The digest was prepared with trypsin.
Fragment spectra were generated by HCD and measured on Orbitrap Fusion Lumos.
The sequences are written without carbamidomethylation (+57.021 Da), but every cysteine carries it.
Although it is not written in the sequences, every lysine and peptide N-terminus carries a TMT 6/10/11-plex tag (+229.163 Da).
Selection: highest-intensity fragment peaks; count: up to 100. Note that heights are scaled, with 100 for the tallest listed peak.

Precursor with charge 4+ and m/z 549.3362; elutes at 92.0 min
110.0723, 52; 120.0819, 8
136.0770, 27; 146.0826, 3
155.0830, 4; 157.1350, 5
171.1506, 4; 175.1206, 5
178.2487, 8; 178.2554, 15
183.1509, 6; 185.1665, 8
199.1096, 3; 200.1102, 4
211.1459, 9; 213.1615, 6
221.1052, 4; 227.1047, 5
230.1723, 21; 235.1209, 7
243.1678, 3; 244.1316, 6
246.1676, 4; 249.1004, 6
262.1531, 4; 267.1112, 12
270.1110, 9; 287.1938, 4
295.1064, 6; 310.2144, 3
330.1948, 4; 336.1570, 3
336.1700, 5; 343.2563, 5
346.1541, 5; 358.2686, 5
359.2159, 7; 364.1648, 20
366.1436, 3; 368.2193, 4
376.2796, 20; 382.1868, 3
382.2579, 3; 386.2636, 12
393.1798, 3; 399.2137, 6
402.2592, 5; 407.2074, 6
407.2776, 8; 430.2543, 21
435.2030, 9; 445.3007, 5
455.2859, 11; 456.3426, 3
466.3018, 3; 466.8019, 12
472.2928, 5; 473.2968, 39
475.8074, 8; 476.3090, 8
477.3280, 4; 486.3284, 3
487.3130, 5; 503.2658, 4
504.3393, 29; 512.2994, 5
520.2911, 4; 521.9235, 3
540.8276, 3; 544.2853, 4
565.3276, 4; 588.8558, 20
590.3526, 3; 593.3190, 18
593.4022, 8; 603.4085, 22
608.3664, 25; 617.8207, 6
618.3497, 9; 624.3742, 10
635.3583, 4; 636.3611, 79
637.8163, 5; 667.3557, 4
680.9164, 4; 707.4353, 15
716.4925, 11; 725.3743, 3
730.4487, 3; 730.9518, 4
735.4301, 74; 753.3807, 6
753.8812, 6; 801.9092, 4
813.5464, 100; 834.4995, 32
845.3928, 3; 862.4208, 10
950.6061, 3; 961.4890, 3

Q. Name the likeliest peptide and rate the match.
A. {"GVSYVVLAPEHPLVQK": "firm, 99%"}

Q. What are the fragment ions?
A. 110.0723 (imm H); 136.0770 (imm Y); 183.1509 (internal PL-CO); 185.1665 (internal VL-CO); 199.1096 (internal PE-CO); 211.1459 (internal PL); 213.1615 (internal VL); 227.1047 (internal PE); 230.1723 (cleaved tag); 235.1209 (internal HP); 249.1004 (internal EH-H2O); 267.1112 (internal EH); 287.1938 (b1); 310.2144 (internal PLV); 346.1541 (internal PEH-H2O); 358.2686 (a2); 364.1648 (internal PEH); 376.2796 (y1); 386.2636 (b2); 407.2776 (y5++); 435.2030 (internal APEH); 445.3007 (a3); 455.2859 (b3-H2O); 473.2968 (b3); 475.8074 (y6++); 476.3090 (y6++ isotope); 486.3284 (y2-H2O); 487.3130 (y2-NH3); 504.3393 (y2); 588.8558 (y8++); 603.4085 (y3); 608.3664 (a4); 618.3497 (b4-H2O); 624.3742 (y9++); 636.3611 (b4); 680.9164 (y10++); 707.4353 (a5); 716.4925 (y4); 730.4487 (y11++); 730.9518 (y11++ isotope); 735.4301 (b5); 813.5464 (y5); 834.4995 (b6); 950.6061 (y6)

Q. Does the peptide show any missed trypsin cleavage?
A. No missed sites.

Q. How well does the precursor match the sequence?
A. Taking 549.3305 as the calculated m/z, the error equals +10.5 ppm.

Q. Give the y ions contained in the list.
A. y1, y2, y3, y4, y5, y6, y8, y9, y10 and y11.